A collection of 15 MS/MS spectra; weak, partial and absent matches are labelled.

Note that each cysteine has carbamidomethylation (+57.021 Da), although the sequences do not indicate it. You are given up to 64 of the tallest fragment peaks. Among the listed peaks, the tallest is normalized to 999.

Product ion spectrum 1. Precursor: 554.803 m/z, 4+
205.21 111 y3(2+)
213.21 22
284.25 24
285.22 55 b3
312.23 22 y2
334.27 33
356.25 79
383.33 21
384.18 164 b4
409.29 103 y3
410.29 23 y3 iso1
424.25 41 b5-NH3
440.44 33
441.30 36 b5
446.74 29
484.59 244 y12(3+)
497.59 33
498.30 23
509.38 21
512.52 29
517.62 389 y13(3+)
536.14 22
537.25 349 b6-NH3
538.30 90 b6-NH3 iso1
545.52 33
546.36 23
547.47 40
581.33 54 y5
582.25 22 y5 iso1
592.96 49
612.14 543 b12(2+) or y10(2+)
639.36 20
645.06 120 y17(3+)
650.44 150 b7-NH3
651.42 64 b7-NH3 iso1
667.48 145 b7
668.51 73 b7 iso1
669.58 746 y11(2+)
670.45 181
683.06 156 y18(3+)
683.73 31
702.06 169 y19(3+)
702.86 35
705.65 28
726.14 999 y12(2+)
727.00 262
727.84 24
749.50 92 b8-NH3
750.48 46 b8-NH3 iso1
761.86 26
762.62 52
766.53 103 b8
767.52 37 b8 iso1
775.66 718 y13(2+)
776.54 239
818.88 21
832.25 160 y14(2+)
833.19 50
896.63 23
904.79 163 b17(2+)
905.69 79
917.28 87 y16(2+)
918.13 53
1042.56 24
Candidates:
1) LGNVGLIVLDEVHYLGDPHR: 99%
Modifications: none | Explained intensity: 79% | Protein: Uncharacterized protein (CHLRE_01g027150v5, A0A2K3E6J0) | Precursor neutral mass: 2215.183 Da

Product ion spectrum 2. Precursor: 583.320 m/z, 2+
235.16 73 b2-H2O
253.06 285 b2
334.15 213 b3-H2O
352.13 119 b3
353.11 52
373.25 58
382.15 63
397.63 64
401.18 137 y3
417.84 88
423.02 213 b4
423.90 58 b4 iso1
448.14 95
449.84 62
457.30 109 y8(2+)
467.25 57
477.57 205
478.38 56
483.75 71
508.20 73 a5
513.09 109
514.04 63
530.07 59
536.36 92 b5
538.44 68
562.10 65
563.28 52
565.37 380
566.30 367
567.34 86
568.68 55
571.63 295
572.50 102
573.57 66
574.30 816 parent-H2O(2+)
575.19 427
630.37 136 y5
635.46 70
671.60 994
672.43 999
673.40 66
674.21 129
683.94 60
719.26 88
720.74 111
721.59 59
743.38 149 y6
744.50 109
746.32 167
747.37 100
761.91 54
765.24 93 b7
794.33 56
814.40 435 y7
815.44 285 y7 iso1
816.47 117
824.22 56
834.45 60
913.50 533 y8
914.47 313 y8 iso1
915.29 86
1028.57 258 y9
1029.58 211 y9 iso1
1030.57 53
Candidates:
1) HDVAINDLIR: 99%
Modifications: none | Explained intensity: 41% | Precursor neutral mass: 1164.625 Da

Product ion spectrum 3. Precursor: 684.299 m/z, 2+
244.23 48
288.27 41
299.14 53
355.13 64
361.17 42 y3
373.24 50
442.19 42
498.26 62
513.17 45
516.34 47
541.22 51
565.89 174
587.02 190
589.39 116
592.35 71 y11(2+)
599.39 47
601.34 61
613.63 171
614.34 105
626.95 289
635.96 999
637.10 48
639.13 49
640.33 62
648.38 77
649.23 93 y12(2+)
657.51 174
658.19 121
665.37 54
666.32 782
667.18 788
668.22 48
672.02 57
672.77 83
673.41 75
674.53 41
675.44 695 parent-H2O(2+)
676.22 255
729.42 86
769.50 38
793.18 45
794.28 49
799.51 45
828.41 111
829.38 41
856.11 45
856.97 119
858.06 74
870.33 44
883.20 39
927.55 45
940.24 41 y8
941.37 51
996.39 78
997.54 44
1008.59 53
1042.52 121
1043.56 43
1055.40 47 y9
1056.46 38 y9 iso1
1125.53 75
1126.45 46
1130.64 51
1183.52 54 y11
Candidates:
1) ALGADFDMADGER: 90%
Modifications: none | Explained intensity: 14% | Protein: Coatomer subunit beta' (CHLRE_02g118500v5, A8JGS8) | Precursor neutral mass: 1366.583 Da

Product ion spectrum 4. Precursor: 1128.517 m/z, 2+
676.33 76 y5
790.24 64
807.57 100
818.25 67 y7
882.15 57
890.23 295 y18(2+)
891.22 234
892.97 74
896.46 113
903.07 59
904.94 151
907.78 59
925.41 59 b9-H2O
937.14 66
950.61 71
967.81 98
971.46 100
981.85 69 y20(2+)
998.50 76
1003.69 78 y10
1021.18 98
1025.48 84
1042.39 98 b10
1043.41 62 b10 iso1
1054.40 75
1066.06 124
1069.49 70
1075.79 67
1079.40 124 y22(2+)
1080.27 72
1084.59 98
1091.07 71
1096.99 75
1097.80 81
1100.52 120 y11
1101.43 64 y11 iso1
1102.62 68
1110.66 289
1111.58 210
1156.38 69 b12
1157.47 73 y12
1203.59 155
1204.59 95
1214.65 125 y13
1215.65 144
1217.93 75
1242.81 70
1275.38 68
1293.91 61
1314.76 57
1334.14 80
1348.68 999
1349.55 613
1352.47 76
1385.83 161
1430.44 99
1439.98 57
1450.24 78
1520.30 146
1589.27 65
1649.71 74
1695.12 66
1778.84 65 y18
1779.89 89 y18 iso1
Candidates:
1) VHGALMSCSVGGPGGAAAGWEER: 90%
Modifications: only the fixed ones | Explained intensity: 20% | Protein: Peptidase S59 domain-containing protein (CHLRE_02g086887v5, A0A2K3E0Z7) | Precursor neutral mass: 2255.019 Da

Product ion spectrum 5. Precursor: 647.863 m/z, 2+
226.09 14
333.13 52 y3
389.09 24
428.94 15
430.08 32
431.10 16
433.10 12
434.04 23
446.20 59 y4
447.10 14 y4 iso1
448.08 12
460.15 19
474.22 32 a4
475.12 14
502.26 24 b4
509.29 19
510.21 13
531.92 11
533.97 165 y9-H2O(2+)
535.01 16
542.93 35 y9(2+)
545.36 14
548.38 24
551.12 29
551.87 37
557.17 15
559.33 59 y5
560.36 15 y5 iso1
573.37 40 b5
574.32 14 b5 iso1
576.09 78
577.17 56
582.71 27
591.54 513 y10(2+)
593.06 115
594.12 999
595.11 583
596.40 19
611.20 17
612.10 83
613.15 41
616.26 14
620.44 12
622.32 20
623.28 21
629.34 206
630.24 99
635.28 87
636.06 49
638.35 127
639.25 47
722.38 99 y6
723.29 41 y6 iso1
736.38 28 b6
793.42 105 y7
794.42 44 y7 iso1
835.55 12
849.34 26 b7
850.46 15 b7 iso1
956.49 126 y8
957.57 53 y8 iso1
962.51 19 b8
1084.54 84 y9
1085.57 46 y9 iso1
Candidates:
1) LPQYAYIIGTR: 99%
Modifications: none | Explained intensity: 36% | Protein: Uncharacterized protein (CHLRE_17g726300v5, A8J6P9) | Precursor neutral mass: 1293.711 Da

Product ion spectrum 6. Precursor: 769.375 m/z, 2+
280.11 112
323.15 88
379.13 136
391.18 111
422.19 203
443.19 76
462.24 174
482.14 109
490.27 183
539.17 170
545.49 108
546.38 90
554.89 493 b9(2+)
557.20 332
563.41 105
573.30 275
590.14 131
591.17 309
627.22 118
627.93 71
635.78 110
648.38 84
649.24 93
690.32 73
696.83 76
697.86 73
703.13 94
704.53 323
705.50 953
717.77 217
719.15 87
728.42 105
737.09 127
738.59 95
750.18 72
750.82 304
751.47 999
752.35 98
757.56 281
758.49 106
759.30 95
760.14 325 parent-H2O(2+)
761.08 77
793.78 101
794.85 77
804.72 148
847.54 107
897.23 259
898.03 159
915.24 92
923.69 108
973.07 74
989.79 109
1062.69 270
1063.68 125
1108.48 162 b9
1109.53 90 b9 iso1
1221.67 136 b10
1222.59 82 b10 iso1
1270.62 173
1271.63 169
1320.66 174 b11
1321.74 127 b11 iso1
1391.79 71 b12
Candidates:
1) RDCEQYANALVAK: 90%
Modifications: only the fixed ones | Explained intensity: 15% | Protein: Uncharacterized protein (CHLRE_06g289950v5, A0A2K3DQ74) | Precursor neutral mass: 1536.735 Da

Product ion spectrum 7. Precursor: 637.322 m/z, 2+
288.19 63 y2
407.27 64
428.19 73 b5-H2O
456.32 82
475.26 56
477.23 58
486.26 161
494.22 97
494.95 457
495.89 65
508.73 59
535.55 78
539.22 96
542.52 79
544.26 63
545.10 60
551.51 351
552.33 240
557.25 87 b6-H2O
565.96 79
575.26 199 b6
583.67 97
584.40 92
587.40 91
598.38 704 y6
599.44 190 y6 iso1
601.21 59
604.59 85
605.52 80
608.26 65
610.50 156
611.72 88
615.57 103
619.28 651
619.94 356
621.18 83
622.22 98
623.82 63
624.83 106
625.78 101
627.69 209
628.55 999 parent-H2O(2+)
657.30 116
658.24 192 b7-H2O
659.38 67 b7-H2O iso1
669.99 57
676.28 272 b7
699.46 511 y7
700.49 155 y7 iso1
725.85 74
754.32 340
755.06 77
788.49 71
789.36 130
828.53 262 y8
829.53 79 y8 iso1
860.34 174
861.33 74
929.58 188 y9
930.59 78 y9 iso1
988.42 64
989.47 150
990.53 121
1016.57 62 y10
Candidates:
1) ADASTETPGGVLR: 99%
Modifications: none | Explained intensity: 40% | Protein: Uncharacterized protein (CHLRE_14g618150v5, A0A2K3CXT7) | Precursor neutral mass: 1272.629 Da

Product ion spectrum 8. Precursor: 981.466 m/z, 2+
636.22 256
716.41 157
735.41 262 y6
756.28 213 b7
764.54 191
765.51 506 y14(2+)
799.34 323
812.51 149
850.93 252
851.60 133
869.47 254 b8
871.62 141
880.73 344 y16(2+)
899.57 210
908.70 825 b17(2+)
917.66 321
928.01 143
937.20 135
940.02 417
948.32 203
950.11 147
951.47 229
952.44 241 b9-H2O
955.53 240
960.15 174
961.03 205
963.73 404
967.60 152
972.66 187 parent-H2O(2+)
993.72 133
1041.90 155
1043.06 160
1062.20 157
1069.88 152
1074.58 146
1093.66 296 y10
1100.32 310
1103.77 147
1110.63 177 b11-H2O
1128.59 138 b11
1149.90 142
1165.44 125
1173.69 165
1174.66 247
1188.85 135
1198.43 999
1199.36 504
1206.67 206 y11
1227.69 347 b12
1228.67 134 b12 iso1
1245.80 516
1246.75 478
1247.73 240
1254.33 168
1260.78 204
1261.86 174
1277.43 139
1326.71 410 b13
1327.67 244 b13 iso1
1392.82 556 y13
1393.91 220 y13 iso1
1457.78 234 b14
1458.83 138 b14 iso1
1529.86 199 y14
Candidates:
1) MATEHGEITSAVVMKDDK: 99%
Modifications: none | Explained intensity: 38% | Precursor neutral mass: 1960.917 Da

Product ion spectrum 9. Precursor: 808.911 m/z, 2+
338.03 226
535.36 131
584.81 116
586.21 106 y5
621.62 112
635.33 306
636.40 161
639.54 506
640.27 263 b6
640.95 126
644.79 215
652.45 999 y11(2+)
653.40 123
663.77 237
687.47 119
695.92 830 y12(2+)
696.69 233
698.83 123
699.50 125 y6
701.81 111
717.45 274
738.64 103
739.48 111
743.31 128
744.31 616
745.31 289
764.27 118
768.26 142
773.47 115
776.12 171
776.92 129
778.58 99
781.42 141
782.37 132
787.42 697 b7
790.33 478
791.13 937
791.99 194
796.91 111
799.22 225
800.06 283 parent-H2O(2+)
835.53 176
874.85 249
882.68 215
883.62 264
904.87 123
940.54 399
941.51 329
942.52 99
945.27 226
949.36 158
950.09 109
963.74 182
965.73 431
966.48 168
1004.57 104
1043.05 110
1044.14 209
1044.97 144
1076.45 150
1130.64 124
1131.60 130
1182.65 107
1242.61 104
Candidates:
1) LISPQTM(+15.99)MLGQEPR: 65%
2) LISPQTMM(+15.99)LGQEPR: 25%
Protein: MPN domain-containing protein (CHLRE_01g011500v5, A0A2K3E5K0) | Precursor neutral mass: 1615.807 Da

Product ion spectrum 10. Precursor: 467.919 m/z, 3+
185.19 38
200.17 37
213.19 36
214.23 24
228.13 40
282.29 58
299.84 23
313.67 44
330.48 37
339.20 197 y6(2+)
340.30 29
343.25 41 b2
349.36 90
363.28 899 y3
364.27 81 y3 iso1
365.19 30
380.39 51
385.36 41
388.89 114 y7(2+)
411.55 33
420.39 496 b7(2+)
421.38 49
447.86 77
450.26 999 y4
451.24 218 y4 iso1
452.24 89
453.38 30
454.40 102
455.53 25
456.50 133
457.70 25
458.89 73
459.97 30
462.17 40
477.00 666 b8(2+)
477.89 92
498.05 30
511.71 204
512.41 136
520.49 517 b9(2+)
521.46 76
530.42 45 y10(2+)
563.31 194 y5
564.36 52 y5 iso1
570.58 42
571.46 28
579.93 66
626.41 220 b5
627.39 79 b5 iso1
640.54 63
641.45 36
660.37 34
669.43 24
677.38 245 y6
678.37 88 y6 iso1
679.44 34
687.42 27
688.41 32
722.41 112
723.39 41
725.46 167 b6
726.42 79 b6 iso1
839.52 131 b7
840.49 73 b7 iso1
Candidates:
1) WRPSVVNISGMR: 99%
Modifications: none | Explained intensity: 70% | Protein: PDZ domain-containing protein (CHLRE_14g630550v5, A0A2K3CYQ2) | Precursor neutral mass: 1400.735 Da

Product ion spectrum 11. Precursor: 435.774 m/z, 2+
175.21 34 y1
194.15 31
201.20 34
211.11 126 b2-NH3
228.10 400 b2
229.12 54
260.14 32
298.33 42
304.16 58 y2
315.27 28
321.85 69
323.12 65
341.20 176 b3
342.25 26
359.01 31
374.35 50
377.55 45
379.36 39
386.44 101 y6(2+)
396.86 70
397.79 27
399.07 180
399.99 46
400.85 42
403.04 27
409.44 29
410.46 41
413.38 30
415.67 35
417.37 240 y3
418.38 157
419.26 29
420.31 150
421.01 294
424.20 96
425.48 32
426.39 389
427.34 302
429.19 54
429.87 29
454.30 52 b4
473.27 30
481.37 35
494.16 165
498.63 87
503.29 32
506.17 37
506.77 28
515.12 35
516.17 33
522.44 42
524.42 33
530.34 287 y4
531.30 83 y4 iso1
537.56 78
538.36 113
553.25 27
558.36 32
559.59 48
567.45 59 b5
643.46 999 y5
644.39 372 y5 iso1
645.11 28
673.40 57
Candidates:
1) VQLLLER: 99%
Modifications: none | Explained intensity: 46% | Protein: PDZ domain-containing protein (CHLRE_03g180650v5, A0A2K3DXQ8) | Precursor neutral mass: 869.533 Da

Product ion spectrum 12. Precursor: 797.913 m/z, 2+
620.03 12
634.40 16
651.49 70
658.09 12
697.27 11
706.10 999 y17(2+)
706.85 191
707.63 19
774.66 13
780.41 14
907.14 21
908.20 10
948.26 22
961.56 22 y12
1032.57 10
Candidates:
1) AIPPLAAGAEGGAGNGGSK: 60%
Precursor neutral mass: 1593.811 Da

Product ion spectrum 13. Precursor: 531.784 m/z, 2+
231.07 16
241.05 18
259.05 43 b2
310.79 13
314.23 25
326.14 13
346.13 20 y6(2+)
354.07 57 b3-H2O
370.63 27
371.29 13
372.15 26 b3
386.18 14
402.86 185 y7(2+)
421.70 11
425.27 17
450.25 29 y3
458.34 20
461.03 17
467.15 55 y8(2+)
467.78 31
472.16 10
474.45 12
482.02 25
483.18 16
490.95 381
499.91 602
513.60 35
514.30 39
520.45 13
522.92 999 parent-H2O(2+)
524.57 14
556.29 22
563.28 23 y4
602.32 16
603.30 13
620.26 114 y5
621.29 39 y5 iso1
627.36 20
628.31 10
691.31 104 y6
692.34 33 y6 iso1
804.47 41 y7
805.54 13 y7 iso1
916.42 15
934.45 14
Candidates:
1) EELAGLM(+15.99)RK: 99%
Modifications: oxidation on M7 | Explained intensity: 54% | Protein: 60S ribosomal protein L36 (CHLRE_12g484050v5, A8JHU2) | Precursor neutral mass: 1061.553 Da

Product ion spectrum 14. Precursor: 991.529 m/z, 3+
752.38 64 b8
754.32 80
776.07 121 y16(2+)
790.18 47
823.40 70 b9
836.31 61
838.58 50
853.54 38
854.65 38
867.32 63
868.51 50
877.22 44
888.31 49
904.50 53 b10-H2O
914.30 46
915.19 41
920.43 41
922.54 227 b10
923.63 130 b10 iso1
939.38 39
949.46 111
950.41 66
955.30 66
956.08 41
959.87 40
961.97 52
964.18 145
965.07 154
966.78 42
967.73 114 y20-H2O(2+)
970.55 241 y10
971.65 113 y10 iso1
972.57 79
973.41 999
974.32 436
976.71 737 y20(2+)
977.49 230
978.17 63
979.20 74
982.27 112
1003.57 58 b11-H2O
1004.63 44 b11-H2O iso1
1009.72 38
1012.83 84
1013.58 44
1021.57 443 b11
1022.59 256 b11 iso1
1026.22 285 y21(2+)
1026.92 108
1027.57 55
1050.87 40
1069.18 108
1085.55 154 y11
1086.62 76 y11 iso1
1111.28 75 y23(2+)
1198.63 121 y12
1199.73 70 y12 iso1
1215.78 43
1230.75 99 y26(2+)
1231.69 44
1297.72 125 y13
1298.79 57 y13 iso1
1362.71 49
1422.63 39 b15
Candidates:
1) VVWGAPAAAVVPCGSPGVVLDPGSAAADILR: 90%
Modifications: only the fixed ones | Explained intensity: 48% | Protein: PKD/Chitinase domain-containing protein (CHLRE_09g396750v5, A0A2K3DD47) | Precursor neutral mass: 2971.565 Da

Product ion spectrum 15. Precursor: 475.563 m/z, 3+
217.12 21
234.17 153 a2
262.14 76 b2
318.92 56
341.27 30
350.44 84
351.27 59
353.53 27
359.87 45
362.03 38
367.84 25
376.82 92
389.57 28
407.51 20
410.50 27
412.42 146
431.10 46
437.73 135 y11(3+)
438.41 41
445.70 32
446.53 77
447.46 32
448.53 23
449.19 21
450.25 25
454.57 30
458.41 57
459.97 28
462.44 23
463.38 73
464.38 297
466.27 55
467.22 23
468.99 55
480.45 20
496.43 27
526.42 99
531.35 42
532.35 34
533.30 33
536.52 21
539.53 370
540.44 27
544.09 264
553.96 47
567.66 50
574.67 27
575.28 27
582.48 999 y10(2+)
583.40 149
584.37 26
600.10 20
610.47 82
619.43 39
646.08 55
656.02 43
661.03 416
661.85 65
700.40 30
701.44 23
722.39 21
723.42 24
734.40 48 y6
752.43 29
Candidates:
1) NFGM(+15.99)PQPNGYRK: 90%
Modifications: oxidation on M4 | Explained intensity: 27% | Protein: acetyl-CoA carboxytransferase (CHLRE_12g519100v5, A8J646) | Precursor neutral mass: 1423.667 Da

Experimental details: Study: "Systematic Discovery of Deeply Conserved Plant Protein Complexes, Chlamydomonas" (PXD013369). Material from Chlamydomonas reinhardtii was analysed. Native lysis (liquid N2 grinding, freeze-thaw, NP40 buffer, sonication) or CelLytic PN nuclear extraction; SEC (BioSep-SEC-s4000) or mixed-bed ion exchange (PolyWAX-PolyWAX-PolyCAT); trypsin digestion (SP3 or in solution); C18 desalting; 75 min topspeed CID LC-MS/MS on Orbitrap Fusion or Fusion Lumos. Protein cleavage by trypsin. Fragment m/z values are accurate only to about 0.5.